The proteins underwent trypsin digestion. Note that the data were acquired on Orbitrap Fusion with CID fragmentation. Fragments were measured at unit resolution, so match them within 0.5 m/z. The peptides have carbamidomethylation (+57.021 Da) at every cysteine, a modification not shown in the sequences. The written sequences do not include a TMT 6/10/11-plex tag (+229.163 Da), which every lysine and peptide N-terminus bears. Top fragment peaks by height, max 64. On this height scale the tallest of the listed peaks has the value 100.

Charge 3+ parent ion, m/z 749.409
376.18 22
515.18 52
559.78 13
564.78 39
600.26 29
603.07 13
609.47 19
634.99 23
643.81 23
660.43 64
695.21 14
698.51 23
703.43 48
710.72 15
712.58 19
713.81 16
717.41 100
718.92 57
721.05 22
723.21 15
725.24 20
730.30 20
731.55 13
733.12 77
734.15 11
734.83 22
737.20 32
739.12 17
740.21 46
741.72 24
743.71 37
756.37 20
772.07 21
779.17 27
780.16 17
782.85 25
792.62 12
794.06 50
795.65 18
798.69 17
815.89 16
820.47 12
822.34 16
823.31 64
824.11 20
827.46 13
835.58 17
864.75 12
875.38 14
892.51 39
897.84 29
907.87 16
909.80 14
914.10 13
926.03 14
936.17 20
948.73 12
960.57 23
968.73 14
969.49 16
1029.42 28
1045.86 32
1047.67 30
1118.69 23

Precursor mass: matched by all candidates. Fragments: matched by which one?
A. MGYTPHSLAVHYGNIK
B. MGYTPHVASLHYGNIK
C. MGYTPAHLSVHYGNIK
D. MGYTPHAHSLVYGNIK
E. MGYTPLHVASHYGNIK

Answer: E (MGYTPLHVASHYGNIK). Tally of matched b and y ions: 13 for A, 13 for B, 14 for C, 11 for D and 22 for E.

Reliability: 99%
Peak labels: 376.18 (y1), 515.18 (b7²⁺), 559.78 (y8²⁺), 564.78 (b8²⁺), 600.26 (b9²⁺ or y9-H2O²⁺), 609.47 (y9²⁺), 643.81 (b10²⁺), 660.43 (y4), 703.43 (b11-H2O²⁺), 712.58 (b11²⁺), 743.71 (precursor-H2O³⁺), 782.85 (y12²⁺), 794.06 (b12²⁺), 822.34 (b13²⁺), 823.31 (y5), 892.51 (b6), 936.17 (b15²⁺), 960.57 (y6), 1029.42 (b7), 1047.67 (y7), 1118.69 (y8)